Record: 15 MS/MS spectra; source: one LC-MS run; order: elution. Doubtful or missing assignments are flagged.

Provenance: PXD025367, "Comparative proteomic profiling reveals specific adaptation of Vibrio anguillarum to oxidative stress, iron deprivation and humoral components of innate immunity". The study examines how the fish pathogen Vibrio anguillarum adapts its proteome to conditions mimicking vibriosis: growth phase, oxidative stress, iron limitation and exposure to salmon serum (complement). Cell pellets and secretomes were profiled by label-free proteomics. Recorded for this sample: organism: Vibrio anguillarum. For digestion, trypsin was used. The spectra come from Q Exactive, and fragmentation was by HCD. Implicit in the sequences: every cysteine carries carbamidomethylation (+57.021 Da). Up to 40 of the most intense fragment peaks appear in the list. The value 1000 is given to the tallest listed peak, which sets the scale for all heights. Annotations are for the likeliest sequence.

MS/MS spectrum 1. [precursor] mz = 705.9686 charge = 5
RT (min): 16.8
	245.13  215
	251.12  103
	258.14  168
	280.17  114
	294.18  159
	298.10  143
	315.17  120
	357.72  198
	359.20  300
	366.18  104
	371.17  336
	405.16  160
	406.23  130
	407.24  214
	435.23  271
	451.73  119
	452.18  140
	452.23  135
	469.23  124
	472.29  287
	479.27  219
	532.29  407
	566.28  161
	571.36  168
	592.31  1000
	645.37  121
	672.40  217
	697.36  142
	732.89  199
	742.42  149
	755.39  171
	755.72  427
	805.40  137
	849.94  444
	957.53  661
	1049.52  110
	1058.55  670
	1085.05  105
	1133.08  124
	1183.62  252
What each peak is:
mz,ion
645.37,b6
732.89,y13++
742.42,b7
755.39,y20+++
755.72,y20+++ isotope
849.94,y15++
Match: IPPSIHPLCPFPPPHHPHPYPRPHGHGPPPR as its M+3 isotope (prob. 60%)

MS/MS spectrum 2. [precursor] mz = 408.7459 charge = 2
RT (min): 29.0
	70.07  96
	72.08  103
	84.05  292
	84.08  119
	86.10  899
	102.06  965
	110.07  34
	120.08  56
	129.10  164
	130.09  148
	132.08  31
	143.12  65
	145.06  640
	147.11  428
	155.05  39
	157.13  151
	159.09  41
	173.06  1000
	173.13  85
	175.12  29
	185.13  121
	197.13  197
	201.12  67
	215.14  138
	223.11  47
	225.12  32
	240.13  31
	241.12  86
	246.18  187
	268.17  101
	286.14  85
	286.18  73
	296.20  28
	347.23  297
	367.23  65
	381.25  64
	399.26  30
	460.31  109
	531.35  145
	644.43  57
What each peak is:
mz,ion
72.08,V immonium
84.05,E-H2O immonium
84.08,K-NH3 immonium
86.10,L/I immonium
102.06,E immonium
129.10,y1-H2O
130.09,y1-NH3
145.06,a1
147.11,y1
157.13,int LA-CO
173.06,b1
173.13,int TV-CO
185.13,int LA
197.13,int IT-H2O
201.12,int TV
215.14,int IT
246.18,y2
268.17,int AIT-H2O
286.14,b2
286.18,int AIT
347.23,y3
399.26,int LAIT
460.31,y4
531.35,y5
644.43,y6
Match: (+43.01)-ELAITVK (prob. 90%)
Modifications: carbamylation on the N-terminus
Molecular formula: C36H65N9O12
Residues the ladder does not order: none

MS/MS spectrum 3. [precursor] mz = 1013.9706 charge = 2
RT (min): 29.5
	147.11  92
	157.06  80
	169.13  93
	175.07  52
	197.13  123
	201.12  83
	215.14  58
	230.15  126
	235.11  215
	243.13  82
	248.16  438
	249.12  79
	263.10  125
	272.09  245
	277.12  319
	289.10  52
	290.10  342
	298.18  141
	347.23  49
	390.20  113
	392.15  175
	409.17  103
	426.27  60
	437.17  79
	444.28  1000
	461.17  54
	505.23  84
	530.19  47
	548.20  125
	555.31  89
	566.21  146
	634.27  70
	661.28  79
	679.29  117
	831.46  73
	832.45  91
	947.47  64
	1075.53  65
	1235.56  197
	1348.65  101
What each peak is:
mz,ion
147.11,y1
157.06,b2-H2O
169.13,int PV-CO
175.07,b2
197.13,int PV
201.12,int VT
215.14,int EL-CO
230.15,y2-H2O
235.11,int DF-CO
243.13,int EL
248.16,y2
249.12,int FE-CO
263.10,int DF
272.09,b3-H2O
277.12,int FE
289.10,int CQ
290.10,b3
298.18,int PVT
347.23,y3
390.20,int FEL
392.15,int DFE
409.17,a4
426.27,y4-H2O
437.17,b4
444.28,y4
505.23,int DFEL
548.20,b5-H2O
555.31,y5-H2O
566.21,b5
661.28,b6-H2O
679.29,b6
832.45,y8
947.47,y9
1075.53,y10
1235.56,y11
1348.65,y12
Match: SSDFELLCQDGTTQ(+0.98)PVTK (prob. 75%) / SSDFELLCQ(+0.98)DGTTQPVTK (prob. 15%)
Same sequence; the site is what is uncertain.

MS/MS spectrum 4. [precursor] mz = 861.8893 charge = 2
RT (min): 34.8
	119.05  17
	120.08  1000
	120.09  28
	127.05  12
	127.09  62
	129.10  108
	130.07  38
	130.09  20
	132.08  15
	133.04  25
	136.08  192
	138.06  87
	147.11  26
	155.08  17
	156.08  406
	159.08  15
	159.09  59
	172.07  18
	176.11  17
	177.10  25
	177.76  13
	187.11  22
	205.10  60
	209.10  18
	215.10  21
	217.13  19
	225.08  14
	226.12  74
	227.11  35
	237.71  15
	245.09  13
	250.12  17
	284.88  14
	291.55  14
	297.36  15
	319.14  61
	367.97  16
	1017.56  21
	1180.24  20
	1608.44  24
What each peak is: no ion series assigned
Match: not identified

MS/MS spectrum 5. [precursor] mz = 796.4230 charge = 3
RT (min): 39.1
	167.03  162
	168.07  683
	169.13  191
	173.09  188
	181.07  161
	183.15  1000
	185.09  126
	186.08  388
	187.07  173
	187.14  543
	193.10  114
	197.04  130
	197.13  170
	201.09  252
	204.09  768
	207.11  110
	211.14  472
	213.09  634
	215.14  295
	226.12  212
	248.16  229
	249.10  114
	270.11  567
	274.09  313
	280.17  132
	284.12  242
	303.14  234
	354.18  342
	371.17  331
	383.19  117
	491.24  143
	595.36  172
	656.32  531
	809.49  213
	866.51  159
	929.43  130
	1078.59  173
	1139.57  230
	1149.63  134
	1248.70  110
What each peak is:
mz,ion
303.14,y2
595.36,b5
656.32,y5
809.49,b7
866.51,b8
929.43,y7
1078.59,b10
1139.57,y9
1149.63,b11
1248.70,b12
Match: LREPVTLGPDAVPICLPQQHF (prob. 90%)
Modifications: only the fixed ones
Molecular formula: C108H171N29O30S
Residues the ladder does not order: L1-V5, T6-L7, P9-D10, P13-I14, C15-L16, P17-Q19, H20-F21

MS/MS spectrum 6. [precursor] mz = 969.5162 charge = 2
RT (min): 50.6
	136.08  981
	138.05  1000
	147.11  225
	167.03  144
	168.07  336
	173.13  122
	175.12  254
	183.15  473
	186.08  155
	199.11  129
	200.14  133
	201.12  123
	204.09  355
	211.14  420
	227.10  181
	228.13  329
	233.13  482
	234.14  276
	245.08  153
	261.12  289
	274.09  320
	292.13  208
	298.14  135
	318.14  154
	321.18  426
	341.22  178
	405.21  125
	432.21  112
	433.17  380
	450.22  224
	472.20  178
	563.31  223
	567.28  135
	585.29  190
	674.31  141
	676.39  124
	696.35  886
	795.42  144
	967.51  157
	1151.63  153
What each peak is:
mz,ion
136.08,Y immonium
147.11,y1
183.15,a2
211.14,b2
234.14,y2
318.14,int PYG
321.18,y3
405.21,int LYQ
432.21,y4-H2O
450.22,y4
563.31,y5
674.31,b6
676.39,y6
967.51,y8
1151.63,y10
Match: LPYGNQ(+0.98)LALYQILESSK (prob. 60%) / LPYGN(+0.98)QLALYQILESSK (prob. 40%)
Same sequence; the site is what is uncertain.

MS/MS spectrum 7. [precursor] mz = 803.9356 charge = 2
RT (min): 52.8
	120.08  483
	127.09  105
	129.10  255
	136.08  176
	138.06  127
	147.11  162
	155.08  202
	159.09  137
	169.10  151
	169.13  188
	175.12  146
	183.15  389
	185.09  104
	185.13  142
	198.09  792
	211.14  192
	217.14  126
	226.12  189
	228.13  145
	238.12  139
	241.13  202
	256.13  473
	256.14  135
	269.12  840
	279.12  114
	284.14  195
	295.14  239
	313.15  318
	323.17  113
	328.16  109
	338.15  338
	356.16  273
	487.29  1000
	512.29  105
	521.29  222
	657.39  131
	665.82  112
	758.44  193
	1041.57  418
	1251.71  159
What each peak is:
mz,ion
127.09,int PG-CO
129.10,y1-H2O
147.11,y1
155.08,int PG
159.09,W immonium
169.10,int PA
183.15,int PL-CO
185.09,int SP
198.09,b2
211.14,int PL
238.12,int PAS-H2O
241.13,a3
256.13,int PAS
256.14,int PW-CO
269.12,b3
284.14,int PW
328.16,a4
338.15,b4-H2O
356.16,b4
487.29,y5
512.29,y10-H2O++
521.29,y10++
657.39,y7
758.44,y8
1041.57,y10
1251.71,y12
Match: (+43.01)-GPASPLPWTGLPGSVK (prob. 85%)
Modifications: carbamylation on the N-terminus
Molecular formula: C74H115N19O21
Residues the ladder does not order: G1-P2, P5-L6, P7-W8, G10-L11, P12-V15

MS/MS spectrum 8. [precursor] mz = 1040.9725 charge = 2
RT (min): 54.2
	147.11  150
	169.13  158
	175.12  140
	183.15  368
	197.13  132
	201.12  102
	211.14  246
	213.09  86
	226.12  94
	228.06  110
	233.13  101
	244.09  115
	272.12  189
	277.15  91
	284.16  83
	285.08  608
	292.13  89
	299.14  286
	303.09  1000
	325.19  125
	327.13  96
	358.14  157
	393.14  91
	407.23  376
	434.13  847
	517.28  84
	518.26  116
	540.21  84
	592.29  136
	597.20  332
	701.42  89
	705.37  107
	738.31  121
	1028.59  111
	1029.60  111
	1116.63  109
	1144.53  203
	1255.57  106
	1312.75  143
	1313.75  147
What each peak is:
mz,ion
147.11,y1
213.09,int PD
226.12,int QP
228.06,b2-H2O
277.15,int YL
285.08,b3-H2O
292.13,int YQ
303.09,b3
325.19,int VQP
407.23,y3
434.13,b4
517.28,y4-H2O
518.26,y4-NH3
597.20,b5
738.31,int PDSFYQ
1144.53,y9
1255.57,y10-NH3
Match: (+43.01)-DSGMYLVQPDSFYQPYK (prob. 40%)

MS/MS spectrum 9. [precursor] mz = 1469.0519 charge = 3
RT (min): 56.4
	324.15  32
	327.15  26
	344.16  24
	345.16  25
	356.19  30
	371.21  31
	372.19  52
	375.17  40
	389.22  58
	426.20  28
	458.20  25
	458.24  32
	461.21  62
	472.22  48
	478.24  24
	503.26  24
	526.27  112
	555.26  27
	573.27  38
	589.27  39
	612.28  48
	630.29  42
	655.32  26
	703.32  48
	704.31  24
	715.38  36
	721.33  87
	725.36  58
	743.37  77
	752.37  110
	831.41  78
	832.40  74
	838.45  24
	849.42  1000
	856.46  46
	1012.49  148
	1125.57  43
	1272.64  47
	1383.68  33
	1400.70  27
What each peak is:
mz,ion
324.15,int PPE
327.15,int WTG-H2O
344.16,int NTQ
345.16,int WTG
356.19,int QNI
371.21,y3-H2O
372.19,y3-NH3
375.17,int ITC
389.22,y3
458.20,int NTQN
458.24,int GIWT
461.21,int PPEH
472.22,b4
503.26,int TCLK
526.27,y4
555.26,b5-H2O
573.27,b5
589.27,int PPEHQ
612.28,b6-H2O
630.29,b6
655.32,y5
703.32,int PPEHQN
715.38,a7
725.36,b7-H2O
743.37,b7
752.37,y6
831.41,y7-H2O
832.40,y7-NH3
838.45,b8-H2O
849.42,y7
856.46,b8
1012.49,y8
1125.57,y9
1272.64,y10
1383.68,y11-NH3
1400.70,y11
Match: DGIWTGLITCLKPCTVDEQLMNTQNIQFLYPPEHQNK as its M+3 isotope (prob. 50%) / DGIWTGLITCLKPCTVDEQLMN(+0.98)TQNIQFLYPPEHQNK as its M+2 isotope (prob. 15%) / DGIWTGLITCLKPCTVDEQLMNTQN(+0.98)IQFLYPPEHQNK as its M+2 isotope (prob. 15%)
The 1 Da shift has two readings: isotope or deamidation.

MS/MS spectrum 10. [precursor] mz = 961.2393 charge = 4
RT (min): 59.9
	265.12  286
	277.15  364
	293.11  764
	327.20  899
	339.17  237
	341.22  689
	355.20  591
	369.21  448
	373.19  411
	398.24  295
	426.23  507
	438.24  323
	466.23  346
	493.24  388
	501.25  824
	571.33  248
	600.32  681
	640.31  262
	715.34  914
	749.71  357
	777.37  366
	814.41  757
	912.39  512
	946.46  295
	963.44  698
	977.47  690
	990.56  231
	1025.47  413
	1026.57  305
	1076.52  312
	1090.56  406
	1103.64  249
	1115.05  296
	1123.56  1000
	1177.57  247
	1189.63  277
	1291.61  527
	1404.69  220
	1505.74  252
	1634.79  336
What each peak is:
mz,ion
355.20,int PSGI
373.19,int PQF
426.23,int PSGIA
493.24,y5
501.25,int PQFQ
600.32,int PQFQV
640.31,y6
715.34,int PQFQVD
777.37,y7
946.46,y18++
963.44,y9
1026.57,b9
1076.52,y10
1115.05,y22-NH3++
1123.56,y22++
1177.57,y11
1189.63,b10
1291.61,y12
1404.69,y13
1505.74,y14
1634.79,y15
Match: LVPQFQVDVYIYEPSGIASVETLNTLGEHFSGMAK as its M+2 isotope (prob. 90%)
Modifications: none
Molecular formula: C175H267N41O54S
Residues the ladder does not order: L1-V9, I11-E13, P14-I17, A18-V20, G27-E28, S31-K35

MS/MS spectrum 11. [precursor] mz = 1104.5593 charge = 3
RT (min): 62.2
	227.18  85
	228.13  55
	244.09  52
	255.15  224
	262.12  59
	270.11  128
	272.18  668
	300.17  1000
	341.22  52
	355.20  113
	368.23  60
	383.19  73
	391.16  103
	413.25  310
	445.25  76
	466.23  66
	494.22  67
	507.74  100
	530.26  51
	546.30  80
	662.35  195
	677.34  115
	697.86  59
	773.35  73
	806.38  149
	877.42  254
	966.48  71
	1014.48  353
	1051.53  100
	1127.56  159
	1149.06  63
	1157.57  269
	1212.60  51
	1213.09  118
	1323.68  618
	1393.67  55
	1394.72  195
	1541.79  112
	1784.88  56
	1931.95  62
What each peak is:
mz,ion
227.18,int LI
228.13,int LN
244.09,int NE
262.12,int FN
270.11,int PDG
272.18,a2
300.17,b2
341.22,int ILN
383.19,int PDGI
391.16,int FNE
413.25,b3
445.25,y4
507.74,y9++
530.26,int PDGIF
546.30,y5
662.35,y12++
677.34,y6
697.86,y13++
806.38,y7
877.42,y8
966.48,y17++
1014.48,y9
1051.53,y19++
1127.56,y10
1149.06,y21-NH3++
1157.57,y21++
1212.60,y22-H2O++
1213.09,y22-NH3++
1323.68,y12
1393.67,y25++
1394.72,y13
1541.79,y14
1784.88,y16
1931.95,y17
Match: WLILNTQ(+0.98)QPDGIFNEFAPVIHAEMTGNVR (prob. 30%) / WLILN(+0.98)TQQPDGIFNEFAPVIHAEMTGNVR (prob. 30%) / WLILNTQQ(+0.98)PDGIFNEFAPVIHAEMTGNVR (prob. 30%) / WLILNTQQPDGIFNEFAPVIHAEMTGNVR as its M+1 isotope (prob. 5%)

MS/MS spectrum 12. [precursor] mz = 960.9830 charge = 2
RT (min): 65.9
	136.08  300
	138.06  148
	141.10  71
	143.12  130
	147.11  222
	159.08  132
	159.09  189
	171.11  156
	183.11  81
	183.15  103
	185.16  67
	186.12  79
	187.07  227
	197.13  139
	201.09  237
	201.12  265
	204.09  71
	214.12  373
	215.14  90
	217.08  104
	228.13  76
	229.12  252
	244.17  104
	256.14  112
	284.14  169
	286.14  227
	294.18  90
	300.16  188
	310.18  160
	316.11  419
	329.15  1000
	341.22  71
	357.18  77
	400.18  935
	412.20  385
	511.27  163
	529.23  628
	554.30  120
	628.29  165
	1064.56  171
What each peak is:
mz,ion
136.08,Y immonium
143.12,int VA-CO
147.11,y1
159.08,int AS
159.09,W immonium
171.11,int VA
186.12,a2
187.07,int DA
201.09,int AE
201.12,int ID-CO
214.12,b2
228.13,int QV
229.12,int ID
256.14,int PW-CO
284.14,int PW
300.16,int IDA
310.18,y2
316.11,int DAE
329.15,b3
400.18,b4
412.20,int PWQ
511.27,int PWQV
529.23,b5
554.30,y4
628.29,b6
1064.56,y8
Match: (+43.01)-GIDAEVASAPWQVMLYK (prob. 90%)
Modifications: carbamylation on the N-terminus
Molecular formula: C87H133N21O26S
Residues the ladder does not order: G1-I2, A7-A9, P10-V13, M14-L15

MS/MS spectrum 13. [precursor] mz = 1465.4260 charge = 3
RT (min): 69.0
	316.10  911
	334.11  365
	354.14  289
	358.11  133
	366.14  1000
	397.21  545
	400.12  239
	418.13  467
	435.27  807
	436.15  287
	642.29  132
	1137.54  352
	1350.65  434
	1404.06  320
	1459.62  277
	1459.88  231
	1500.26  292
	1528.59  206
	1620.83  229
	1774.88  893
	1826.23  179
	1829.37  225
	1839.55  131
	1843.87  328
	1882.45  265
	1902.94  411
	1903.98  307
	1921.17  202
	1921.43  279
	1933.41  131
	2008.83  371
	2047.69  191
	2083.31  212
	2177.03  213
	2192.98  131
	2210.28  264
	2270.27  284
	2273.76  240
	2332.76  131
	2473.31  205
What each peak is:
mz,ion
397.21,int PLAD
435.27,y3
642.29,int PLADNM
1137.54,y9
1350.65,y11
1500.26,y26++
1620.83,y28++
1774.88,y15
1902.94,y16
Match: LAPLADNMQAQLKPLAEN(+0.98)MQAQLKPLVDNVQAQMEDLFR as its M+1 isotope (prob. 30%) / LAPLADNMQAQLKPLAENMQAQ(+0.98)LKPLVDNVQAQMEDLFR as its M+1 isotope (prob. 10%) / LAPLADNMQAQLKPLAENMQ(+0.98)AQLKPLVDNVQAQMEDLFR as its M+1 isotope (prob. 10%) / LAPLADNMQAQLKPLAENMQAQLKPLVDNVQAQMEDLFR as its M+2 isotope (prob. 5%)
The 1 Da shift has two readings: isotope or deamidation.

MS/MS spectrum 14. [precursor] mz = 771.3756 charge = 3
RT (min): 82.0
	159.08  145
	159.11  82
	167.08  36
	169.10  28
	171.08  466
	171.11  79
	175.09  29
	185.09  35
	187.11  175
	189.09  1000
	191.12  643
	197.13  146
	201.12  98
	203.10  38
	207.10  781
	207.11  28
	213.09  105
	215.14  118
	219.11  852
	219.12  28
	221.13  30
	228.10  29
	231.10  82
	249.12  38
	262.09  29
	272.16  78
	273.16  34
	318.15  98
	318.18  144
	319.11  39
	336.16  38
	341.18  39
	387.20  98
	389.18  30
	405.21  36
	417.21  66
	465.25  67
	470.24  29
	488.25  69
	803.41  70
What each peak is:
mz,ion
159.08,int AS
159.11,int VS-CO
169.10,int VS-H2O
171.11,int AV
187.11,int VS
189.09,y2-H2O
191.12,a2
197.13,int LT-H2O
201.12,int LS
203.10,int TE-CO
207.10,y2
213.09,int TE-H2O
215.14,int LT
219.11,b2
221.13,int TF-CO
231.10,int TE
249.12,int TF
262.09,int CT
272.16,int TGL
318.15,int STF-H2O
318.18,b3
319.11,int CTG
336.16,int STF
387.20,b4-H2O
405.21,b4
488.25,b5-H2O
Match: FAVSTFVSVLTEM(+15.99)ASSCTGLST as its M+1 isotope (prob. 55%)

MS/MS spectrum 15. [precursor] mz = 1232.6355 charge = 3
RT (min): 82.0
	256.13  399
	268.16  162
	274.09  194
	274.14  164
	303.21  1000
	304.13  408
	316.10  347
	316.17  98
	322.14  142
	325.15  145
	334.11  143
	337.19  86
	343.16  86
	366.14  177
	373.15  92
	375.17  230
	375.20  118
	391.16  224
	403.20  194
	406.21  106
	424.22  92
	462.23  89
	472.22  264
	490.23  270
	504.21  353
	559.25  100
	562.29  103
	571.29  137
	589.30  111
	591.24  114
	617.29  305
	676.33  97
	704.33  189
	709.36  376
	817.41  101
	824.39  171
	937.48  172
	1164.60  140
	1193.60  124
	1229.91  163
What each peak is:
mz,ion
256.13,b3-H2O
274.14,b3
303.21,y2
304.13,int SSF-H2O
322.14,int SSF
375.17,int PNY
403.20,b4-H2O
490.23,b5-H2O
504.21,int PNYE
562.29,y5
589.30,b6-H2O
617.29,int PNYEI
676.33,b7-H2O
709.36,y6
824.39,y7
937.48,y8
1164.60,y10
Match: VSSFSVSPNYEIIFFASDVLEVVNIIDFSGDKR as its M+2 isotope (prob. 60%)